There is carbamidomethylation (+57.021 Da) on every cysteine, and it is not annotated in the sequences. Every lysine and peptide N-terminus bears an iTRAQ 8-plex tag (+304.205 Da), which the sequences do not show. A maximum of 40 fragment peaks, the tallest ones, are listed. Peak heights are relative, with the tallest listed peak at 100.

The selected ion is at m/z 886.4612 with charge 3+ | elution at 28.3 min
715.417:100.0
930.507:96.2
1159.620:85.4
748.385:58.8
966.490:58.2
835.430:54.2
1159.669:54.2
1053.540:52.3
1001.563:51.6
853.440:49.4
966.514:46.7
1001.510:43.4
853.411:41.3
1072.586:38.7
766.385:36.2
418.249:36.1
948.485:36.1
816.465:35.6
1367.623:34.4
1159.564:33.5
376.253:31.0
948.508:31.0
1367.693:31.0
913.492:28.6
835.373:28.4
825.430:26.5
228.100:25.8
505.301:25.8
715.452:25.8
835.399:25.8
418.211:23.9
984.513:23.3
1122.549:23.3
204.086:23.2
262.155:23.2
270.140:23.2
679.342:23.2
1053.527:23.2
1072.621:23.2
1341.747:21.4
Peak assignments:
262.155	y2
376.253	b1
418.249	y4
505.301	b2
715.417	y7
748.385	b5-H2O
766.385	b5
816.465	y8
825.430	a6
835.430	b6-H2O
853.440	b6
913.492	y9-NH3
930.507	y9
948.508	b7-H2O
966.514	b7
984.513	y10-NH3
1053.540	b8
1072.586	y11
1159.620	y12
What it could be:
- AESSSSISSSASLSAANTPTVGVSR [99%]
PTMs: only the fixed ones | Monoisotopic mass: 2656.3458 Da | Cleavages seen: 13 of 24 | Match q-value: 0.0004 | Taxon: Felis catus | Measured neutral mass: 2656.362 Da | Stretches of unproven order: S9-L13, P19-V21, G22-V23, S24-R25

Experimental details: Species sampled: Felis catus. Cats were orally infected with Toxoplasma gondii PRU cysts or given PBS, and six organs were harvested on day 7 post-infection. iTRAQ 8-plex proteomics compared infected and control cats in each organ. Recorded for this sample: time: 7 days post-infection. Digestion protease: trypsin. The measurements were made on TripleTOF 5600.